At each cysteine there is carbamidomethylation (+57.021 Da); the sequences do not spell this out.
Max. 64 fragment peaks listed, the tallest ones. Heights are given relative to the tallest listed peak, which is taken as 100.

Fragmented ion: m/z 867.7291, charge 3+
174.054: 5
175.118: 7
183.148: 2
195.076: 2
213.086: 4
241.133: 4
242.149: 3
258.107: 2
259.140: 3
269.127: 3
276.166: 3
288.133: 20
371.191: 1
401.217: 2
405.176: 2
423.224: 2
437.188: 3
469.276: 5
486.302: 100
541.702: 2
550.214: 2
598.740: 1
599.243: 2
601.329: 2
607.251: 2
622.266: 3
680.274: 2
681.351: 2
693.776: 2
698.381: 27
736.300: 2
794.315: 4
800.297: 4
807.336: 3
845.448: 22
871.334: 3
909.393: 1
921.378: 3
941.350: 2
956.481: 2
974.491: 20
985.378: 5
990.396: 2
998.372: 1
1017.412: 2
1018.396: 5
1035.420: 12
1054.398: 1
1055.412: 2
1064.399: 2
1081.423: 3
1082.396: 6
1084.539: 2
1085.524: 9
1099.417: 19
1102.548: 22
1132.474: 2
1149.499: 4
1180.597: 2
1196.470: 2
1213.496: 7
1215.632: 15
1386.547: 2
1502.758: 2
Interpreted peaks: y1 +R = 175.12, y2 +T = 276.17, y4 +PI = 486.30, y5 +D = 601.33, y6 +P = 698.38, y7 +F = 845.45, y7^2 = 423.22, y8 +E = 974.49, y9 +Q = 1102.55, y10 +L = 1215.63, y12 +PW(kyn) = 1502.76, b8 = 800.30, b9 +A = 871.33, b10 +N = 985.38, b11 +N = 1099.42, b11^2 = 550.21, b12 +P = 1196.47, b12^2 = 598.74, b13 +W(kyn) = 1386.55, b13^2 = 693.78, y2-17 = 259.14, y4-17 = 469.28, y6-17 = 681.35, y8-18 = 956.48, y9-18 = 1084.54, y9-17 = 1085.52, b7-64 = 599.24, b8-64 = 736.30, b9-64 = 807.34, b10-64 = 921.38, b11-64 = 1035.42, b11-17 = 1082.40, b11-17^2 = 541.70, b12-64 = 1132.47, int. PD = 213.09, int. LQ = 242.15, int. QE = 258.11, int. PW(kyn) = 288.13, int. LQE = 371.19, int. PW(kyn)L = 401.22, int. QEF = 405.18, int. HANN = 437.19
Interpretation: TGM(ox)GDGQHANNPW(kyn)LQEFPDPITR
Probability correct: 0.85
Also possible: anything else (0.15)
Theoretical neutral mass: 2600.1714 Da; Share of listed intensity explained: 85%; Source protein: 4Fe-4S ferredoxin, iron-sulfur binding domain protein (Fjoh_1635, A5FJF2); Protein positions: 562-584; Organism: Flavobacterium johnsoniae; Measured neutral mass: 2600.165 Da

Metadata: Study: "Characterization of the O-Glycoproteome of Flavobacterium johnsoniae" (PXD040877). The biological material was derived from Flavobacterium johnsoniae UW101. The sample: strain: UW101; extract: SDS-PAGE gel bands, trypsin digest. Proteins were proteolysed with trypsin. The experiment used Orbitrap Fusion Lumos as its mass spectrometer.